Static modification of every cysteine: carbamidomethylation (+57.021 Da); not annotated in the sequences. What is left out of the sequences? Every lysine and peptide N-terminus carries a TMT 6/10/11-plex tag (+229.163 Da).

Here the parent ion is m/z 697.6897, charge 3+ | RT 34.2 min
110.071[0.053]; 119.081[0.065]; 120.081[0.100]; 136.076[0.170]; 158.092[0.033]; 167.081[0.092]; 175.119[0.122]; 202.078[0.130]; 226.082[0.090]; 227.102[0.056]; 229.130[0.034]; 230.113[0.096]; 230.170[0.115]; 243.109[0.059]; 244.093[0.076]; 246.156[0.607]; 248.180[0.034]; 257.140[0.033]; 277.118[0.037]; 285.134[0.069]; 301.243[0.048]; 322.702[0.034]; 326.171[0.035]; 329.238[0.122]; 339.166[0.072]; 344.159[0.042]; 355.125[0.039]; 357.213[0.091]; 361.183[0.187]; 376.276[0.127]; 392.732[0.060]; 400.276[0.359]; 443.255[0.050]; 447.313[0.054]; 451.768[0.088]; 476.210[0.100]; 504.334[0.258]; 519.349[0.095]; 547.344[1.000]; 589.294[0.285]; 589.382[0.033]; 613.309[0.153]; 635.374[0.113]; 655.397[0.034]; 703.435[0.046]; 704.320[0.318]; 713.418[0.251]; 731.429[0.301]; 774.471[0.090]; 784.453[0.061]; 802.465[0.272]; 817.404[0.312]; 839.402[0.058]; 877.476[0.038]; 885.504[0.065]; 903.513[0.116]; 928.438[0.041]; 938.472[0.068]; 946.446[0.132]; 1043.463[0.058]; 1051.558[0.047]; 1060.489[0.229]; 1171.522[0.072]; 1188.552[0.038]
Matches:
  VAFPSATQNELDLDDAR (high)
Theoretical neutral mass: 2090.0483 Da
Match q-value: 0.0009
Source protein: Glutamate dehydrogenase (EU348_18330, A0A411DRP5)
Location: 321-337
Measured neutral mass: 2090.047 Da
Peptide ends: one end was not made by the enzyme
Stretches of unproven order: P4-S5
Fragment annotation: y1 at 175.119, y2 at 246.156, y3 at 361.183, y4 at 476.210, y5 at 589.294, y6 at 704.320, y7 at 817.404, y8 at 946.446, y9 at 1060.489, y10 at 1188.552, b1 at 329.238, b2 at 400.276, b3 at 547.344, b5 at 731.429, b6 at 802.465, b7 at 903.513, y1-NH3 at 158.092, y2-NH3 at 229.130, y3-NH3 at 344.159, y8-H2O at 928.438, y9-NH3 at 1043.463, y10-NH3 at 1171.522, b5-H2O at 713.418, b6-H2O at 784.453, b7-H2O at 885.504, a1 at 301.243, a3 at 519.349, a5 at 703.435, a6 at 774.471, int NE-H2O at 226.082, int TQ at 230.113, int QN at 243.109, int NE at 244.093, imm(F) at 120.081, tag ion at 230.170

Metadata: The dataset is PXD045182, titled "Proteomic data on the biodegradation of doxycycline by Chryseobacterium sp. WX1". The origin of the sample is Chryseobacterium sp. P567. The sample: strain: WX1; material: cells; time: 24 h; medium: doxycycline degradation medium. Protease: trypsin. Fragmentation: HCD; instrument: Orbitrap Exploris 480.